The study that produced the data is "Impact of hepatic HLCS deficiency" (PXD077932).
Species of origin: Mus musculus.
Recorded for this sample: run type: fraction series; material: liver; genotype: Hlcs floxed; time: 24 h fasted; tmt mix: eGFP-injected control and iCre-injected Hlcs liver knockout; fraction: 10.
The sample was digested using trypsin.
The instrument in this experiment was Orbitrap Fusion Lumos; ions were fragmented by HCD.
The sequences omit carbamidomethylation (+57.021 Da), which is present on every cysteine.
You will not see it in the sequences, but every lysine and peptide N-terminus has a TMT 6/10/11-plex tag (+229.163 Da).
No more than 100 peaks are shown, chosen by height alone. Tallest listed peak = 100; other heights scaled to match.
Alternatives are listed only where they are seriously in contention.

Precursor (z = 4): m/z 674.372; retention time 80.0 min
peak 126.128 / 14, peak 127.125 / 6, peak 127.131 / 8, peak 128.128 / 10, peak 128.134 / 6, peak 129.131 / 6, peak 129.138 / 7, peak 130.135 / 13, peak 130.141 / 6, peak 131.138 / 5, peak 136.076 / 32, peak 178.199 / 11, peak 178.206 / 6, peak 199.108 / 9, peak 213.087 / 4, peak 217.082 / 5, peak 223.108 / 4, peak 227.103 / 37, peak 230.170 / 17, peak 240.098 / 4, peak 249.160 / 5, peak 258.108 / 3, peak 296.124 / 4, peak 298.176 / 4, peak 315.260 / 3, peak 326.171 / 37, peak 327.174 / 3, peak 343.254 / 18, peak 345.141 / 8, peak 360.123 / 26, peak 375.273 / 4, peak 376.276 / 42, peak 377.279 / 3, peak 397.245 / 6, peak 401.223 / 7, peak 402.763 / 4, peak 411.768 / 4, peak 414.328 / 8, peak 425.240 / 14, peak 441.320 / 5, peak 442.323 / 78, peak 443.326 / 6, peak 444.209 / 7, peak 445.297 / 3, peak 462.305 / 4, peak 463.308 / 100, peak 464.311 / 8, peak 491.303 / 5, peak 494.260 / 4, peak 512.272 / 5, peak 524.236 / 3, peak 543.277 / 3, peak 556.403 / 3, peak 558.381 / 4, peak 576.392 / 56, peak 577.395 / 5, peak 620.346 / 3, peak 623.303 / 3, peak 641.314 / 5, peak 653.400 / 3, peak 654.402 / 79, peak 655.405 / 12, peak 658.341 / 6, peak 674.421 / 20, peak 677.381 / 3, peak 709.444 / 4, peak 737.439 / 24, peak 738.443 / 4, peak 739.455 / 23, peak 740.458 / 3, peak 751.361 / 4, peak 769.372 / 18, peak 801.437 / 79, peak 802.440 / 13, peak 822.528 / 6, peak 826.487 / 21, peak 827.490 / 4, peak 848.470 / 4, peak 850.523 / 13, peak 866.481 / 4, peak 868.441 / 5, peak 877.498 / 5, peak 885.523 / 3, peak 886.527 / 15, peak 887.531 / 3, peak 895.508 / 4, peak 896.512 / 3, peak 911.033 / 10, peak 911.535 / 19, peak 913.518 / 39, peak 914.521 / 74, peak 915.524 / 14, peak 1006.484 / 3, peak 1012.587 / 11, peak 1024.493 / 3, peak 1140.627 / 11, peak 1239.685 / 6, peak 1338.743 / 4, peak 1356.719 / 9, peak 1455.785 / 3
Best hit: LVPDM(+15.99)IPEVVSEQVSSYLSK - 0.99
Mods: oxidation on M5; Elemental formula: C115[13C]8H202N24[15N]2O38S; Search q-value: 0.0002; Protein match: Cytosolic non-specific dipeptidase (Cndp2, Q9D1A2); Residues: 344-363; Measured neutral mass: 2693.459 Da; Order not fixed by the main ion series: P3-D4, P7-E8, S11-Q13
Peak labels:
mz,ion
126.128,reporter
127.125,reporter
127.131,reporter
128.128,reporter
128.134,reporter
129.131,reporter
129.138,reporter
130.135,reporter
130.141,reporter
131.138,reporter
136.076,imm(Y)
199.108,internal-PE-CO
213.087,internal-PD
217.082,internal-SE
227.103,internal-PE
230.170,tag ion
240.098,internal-EQ-H2O
258.108,internal-EQ
315.260,a1
326.171,internal-PEV
327.174,internal-PEV+i
343.254,b1
345.141,internal-SEQ
360.123,internal-PDM(+15.99)
376.276,y1
377.279,y1+i
414.328,a2
425.240,internal-PEVV
442.323,b2
443.326,b2+i
444.209,internal-VSEQ
445.297,y2-H2O
463.308,y2
464.311,y2+i
512.272,internal-PEVVS
558.381,y3-H2O
576.392,y3
577.395,y3+i
641.314,internal-PEVVSE
654.402,b4
655.405,b4+i
737.439,b5-CH4SO
738.443,b5-CH4SO+i
739.455,y4
740.458,y4+i
801.437,b5
802.440,b5+i
826.487,y5
827.490,y5+i
850.523,b6-CH4SO
886.527,a6
887.531,a6+i
895.508,y6-H2O
896.512,y6-H2O+i
913.518,y6
914.521,b6
915.524,b6+i
1012.587,y7
1140.627,b8
1239.685,b9
1338.743,b10
1356.719,y10
1455.785,y11